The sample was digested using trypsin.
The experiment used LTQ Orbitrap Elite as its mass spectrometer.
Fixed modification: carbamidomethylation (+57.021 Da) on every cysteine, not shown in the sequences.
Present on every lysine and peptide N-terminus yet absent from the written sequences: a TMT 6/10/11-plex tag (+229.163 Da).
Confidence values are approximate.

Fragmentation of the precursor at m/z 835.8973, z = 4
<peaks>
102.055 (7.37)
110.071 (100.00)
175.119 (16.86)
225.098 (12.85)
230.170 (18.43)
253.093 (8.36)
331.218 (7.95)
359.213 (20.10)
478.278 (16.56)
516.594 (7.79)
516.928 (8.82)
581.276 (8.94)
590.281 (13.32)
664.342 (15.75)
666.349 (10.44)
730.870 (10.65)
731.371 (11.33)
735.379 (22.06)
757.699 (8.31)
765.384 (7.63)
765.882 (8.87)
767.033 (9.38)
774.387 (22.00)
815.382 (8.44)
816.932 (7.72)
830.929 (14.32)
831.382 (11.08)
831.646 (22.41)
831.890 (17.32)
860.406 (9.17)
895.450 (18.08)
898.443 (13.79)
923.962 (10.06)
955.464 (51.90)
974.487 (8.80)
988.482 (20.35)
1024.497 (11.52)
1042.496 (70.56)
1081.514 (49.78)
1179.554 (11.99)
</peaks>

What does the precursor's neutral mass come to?
That works out to 3339.560 Da: (m/z − 1.00728) × 4.

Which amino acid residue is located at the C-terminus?
Arginine, symbol R.

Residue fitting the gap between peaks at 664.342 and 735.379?
The gap equals 71.037 and corresponds to alanine (A), which has a residue mass of 71.037.

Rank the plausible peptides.
1. EPERPVQHEESIEGEADHSGYAGEVGFR 99%

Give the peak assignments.
* 102.055 = E immonium
* 110.071 = H immonium
* 175.119 = y1
* 225.098 = int(HS)
* 230.170 = whole tag
* 253.093 = int(DH)
* 331.218 = a1
* 359.213 = b1
* 478.278 = y4
* 516.594 = b11^3+
* 516.928 = b11^3+ M+1
* 581.276 = y11-H2O^2+
* 590.281 = y11^2+
* 664.342 = y6
* 666.349 = b9^2+
* 730.870 = b10^2+
* 731.371 = b10^2+ M+1
* 735.379 = y7
* 765.384 = b11-H2O^2+
* 765.882 = b11-H2O^2+ M+1
* 767.033 = b18^3+
* 774.387 = b11^2+
* 830.929 = b12^2+
* 831.646 = p-NH3^4+
* 831.890 = p-NH3^4+ M+1
* 895.450 = b13^2+
* 898.443 = y8
* 923.962 = b14^2+
* 955.464 = y9
* 988.482 = b15^2+
* 1042.496 = y10
* 1081.514 = b17^2+
* 1179.554 = y11

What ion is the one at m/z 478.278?
At m/z 478.278 the ion is y4, which denotes the last 4 residues (VGFR), charge 1+.

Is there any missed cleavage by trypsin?
Zero.

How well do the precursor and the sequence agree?
The mass error is +0.2 ppm, as the calculated m/z is 835.8972.